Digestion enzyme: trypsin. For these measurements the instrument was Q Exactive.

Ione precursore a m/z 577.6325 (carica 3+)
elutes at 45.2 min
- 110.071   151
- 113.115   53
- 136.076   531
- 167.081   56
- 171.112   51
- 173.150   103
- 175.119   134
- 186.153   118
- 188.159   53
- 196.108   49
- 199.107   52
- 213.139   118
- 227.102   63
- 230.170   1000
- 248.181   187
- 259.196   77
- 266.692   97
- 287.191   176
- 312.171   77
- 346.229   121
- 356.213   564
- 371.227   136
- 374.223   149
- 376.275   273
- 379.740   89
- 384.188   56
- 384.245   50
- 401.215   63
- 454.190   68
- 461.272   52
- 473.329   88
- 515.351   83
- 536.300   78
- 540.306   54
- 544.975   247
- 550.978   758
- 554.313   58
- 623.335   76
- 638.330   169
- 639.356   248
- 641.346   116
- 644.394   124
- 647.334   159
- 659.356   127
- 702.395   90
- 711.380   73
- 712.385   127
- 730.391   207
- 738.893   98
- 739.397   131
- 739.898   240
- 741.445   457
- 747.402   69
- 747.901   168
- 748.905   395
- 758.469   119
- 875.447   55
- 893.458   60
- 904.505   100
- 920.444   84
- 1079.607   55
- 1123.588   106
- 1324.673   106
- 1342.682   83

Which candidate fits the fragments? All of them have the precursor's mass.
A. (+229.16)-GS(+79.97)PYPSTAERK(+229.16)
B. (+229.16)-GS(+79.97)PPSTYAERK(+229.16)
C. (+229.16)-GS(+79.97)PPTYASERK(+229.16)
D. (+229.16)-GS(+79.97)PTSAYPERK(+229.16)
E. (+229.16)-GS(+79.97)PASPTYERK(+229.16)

(+229.16)-GS(+79.97)PTSAYPERK(+229.16), candidate D. The matched b and y ions number 5 for A, 5 for B, 5 for C, 10 for D and 5 for E.

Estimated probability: 95%
Peak annotations: Y immonium = 136.076, whole tag = 230.170, a_1 = 259.196, y_2++ = 266.692, b_1 = 287.191, b_2-H3PO4 = 356.213, y_4-NH3++ = 371.227, y_1 = 376.275, y_4++ = 379.740, b_2 = 454.190, y_5++ = 461.272, y_2-NH3 = 515.351, y_7++ = 540.306, p-H3PO4+++ = 544.975, b_4-H3PO4 = 554.313, y_9++ = 639.356, b_5-H3PO4 = 641.346, y_3-NH3 = 644.394, b_6-H3PO4 = 712.385, y_4-NH3 = 741.445, y_4 = 758.469, b_7-H3PO4 = 875.447, y_5-NH3 = 904.505, y_7 = 1079.607